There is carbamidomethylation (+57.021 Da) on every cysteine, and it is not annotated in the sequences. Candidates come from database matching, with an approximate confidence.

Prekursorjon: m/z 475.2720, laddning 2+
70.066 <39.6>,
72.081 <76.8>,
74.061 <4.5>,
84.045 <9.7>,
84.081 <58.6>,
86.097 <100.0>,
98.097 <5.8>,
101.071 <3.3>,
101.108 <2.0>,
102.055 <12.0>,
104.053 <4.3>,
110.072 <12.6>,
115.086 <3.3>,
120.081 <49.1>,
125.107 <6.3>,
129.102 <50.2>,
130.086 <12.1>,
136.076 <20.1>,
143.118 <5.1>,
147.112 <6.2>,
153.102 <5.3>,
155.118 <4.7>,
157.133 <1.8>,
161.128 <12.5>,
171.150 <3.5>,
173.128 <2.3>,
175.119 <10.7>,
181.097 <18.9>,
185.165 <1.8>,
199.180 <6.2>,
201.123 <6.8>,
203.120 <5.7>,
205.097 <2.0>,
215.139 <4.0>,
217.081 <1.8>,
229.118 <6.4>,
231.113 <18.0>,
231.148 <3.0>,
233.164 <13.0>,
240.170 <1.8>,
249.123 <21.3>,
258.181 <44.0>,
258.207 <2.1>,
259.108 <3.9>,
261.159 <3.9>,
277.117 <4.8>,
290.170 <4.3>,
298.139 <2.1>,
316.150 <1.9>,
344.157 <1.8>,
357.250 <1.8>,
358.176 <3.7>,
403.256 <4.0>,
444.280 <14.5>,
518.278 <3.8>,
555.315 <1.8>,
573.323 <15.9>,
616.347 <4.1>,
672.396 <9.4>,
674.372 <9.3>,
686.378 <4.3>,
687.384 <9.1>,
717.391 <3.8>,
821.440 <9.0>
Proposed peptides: {"KFGVDIE(me)K": "65%", "KFGVDIEK(me)": "10%", "something else": "25%"}
Neutral mass: 948.529 Da
Ion assignments, assuming the first:
70.066 <39.6> n/a,
72.081 <76.8> immonium V,
74.061 <4.5> n/a,
84.045 <9.7> n/a,
84.081 <58.6> immonium K-NH3,
86.097 <100.0> immonium L/I,
98.097 <5.8> n/a,
101.071 <3.3> n/a,
101.108 <2.0> a1,
102.055 <12.0> n/a,
104.053 <4.3> n/a,
110.072 <12.6> n/a,
115.086 <3.3> n/a,
120.081 <49.1> immonium F,
125.107 <6.3> n/a,
129.102 <50.2> y1-H2O,
130.086 <12.1> y1-NH3,
136.076 <20.1> n/a,
143.118 <5.1> n/a,
147.112 <6.2> y1,
153.102 <5.3> n/a,
155.118 <4.7> n/a,
157.133 <1.8> n/a,
161.128 <12.5> n/a,
171.150 <3.5> n/a,
173.128 <2.3> n/a,
175.119 <10.7> n/a,
181.097 <18.9> n/a,
185.165 <1.8> n/a,
199.180 <6.2> n/a,
201.123 <6.8> n/a,
203.120 <5.7> n/a,
205.097 <2.0> n/a,
215.139 <4.0> n/a,
217.081 <1.8> n/a,
229.118 <6.4> n/a,
231.113 <18.0> n/a,
231.148 <3.0> n/a,
233.164 <13.0> n/a,
240.170 <1.8> n/a,
249.123 <21.3> n/a,
258.181 <44.0> n/a,
258.207 <2.1> n/a,
259.108 <3.9> n/a,
261.159 <3.9> n/a,
277.117 <4.8> n/a,
290.170 <4.3> y2,
298.139 <2.1> n/a,
316.150 <1.9> n/a,
344.157 <1.8> n/a,
357.250 <1.8> n/a,
358.176 <3.7> n/a,
403.256 <4.0> y3,
444.280 <14.5> n/a,
518.278 <3.8> y4,
555.315 <1.8> n/a,
573.323 <15.9> n/a,
616.347 <4.1> n/a,
672.396 <9.4> n/a,
674.372 <9.3> y6,
686.378 <4.3> n/a,
687.384 <9.1> n/a,
717.391 <3.8> n/a,
821.440 <9.0> y7

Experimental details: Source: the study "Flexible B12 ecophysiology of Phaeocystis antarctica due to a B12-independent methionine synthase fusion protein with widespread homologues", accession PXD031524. Organism: Phaeocystis antarctica. The proteins had been digested by trypsin. Spectra from Q Exactive.